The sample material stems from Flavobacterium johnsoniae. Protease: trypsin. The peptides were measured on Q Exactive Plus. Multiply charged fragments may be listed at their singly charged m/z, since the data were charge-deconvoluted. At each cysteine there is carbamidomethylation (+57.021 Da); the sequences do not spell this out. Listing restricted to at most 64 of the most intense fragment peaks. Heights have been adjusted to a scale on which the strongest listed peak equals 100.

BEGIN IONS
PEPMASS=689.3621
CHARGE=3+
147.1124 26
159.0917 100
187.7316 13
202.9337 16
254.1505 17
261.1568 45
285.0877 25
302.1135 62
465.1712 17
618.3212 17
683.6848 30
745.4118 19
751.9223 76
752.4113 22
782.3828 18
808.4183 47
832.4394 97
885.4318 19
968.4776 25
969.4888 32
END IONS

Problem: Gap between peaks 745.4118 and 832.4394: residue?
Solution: That is a gap of 87.0276, so it matches serine (S) (residue mass 87.0320).

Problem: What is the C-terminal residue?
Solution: That is lysine (K).

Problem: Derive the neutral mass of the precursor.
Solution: Multiplying (m/z − 1.00728) by 3 gives a neutral mass of 2065.064 Da.

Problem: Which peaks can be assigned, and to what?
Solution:
147.1124: y1
261.1568: y2
745.4118: y6
832.4394: y7
969.4888: y8
751.9223: y13^2
302.1135: b2
465.1712: b3
885.4318: b7
683.6848: precursor-NH3^3
159.0917: imm W

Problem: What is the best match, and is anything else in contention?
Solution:
* WDYVHALVLHSIEELNK - confident

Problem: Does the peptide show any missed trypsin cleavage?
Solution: Missed cleavages: none.

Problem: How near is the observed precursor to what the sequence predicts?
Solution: +0.6 ppm, based on a calculated m/z of 689.3617.

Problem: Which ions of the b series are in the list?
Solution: b2, b3 and b7.